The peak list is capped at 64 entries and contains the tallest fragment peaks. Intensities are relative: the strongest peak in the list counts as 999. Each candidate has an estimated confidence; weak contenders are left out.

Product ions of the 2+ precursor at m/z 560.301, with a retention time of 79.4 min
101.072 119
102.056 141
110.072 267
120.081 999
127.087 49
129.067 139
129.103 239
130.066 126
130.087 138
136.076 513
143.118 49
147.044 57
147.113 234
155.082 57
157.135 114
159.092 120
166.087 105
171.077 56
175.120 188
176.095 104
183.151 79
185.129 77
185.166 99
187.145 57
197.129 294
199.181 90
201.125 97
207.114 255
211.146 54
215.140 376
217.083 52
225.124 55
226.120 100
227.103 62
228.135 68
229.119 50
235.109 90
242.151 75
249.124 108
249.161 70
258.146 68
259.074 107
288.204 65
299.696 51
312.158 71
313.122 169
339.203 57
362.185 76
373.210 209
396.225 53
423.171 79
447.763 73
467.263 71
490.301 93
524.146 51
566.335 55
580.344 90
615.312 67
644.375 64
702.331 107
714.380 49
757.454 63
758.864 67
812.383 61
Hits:
* LAGPQLVQM[Oxidation]F - 90%
PTMs: oxidation on M9
Elemental formula: C51H82N12O14S
Explained intensity: 29%
Taxon: Homo sapiens
Measured neutral mass: 1118.587 Da
Peak annotations: 166.087 -> y1 +F; 313.122 -> y2 +M[Oxidation]; 185.129 -> b2 +LA; 242.151 -> b3 +G; 339.203 -> b4 +P; 467.263 -> b5 +Q; 580.344 -> b6 +L; 249.124 -> y2-CH4SO; 423.171 -> y3-H2O; 157.135 -> a2; 226.120 -> internal AGP; 396.225 -> internal GPQL; 566.335 -> internal PQLVQ; 101.072 -> imm(Q); 120.081 -> imm(F)

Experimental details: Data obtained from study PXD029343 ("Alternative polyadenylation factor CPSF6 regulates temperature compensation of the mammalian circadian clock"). The sample was prepared from Homo sapiens. Conditions of this sample: strain: U-2 OS; material: cells. Enzymatic digestion was performed using trypsin. For these measurements the instrument was Q Exactive HF and fragmentation was done by HCD.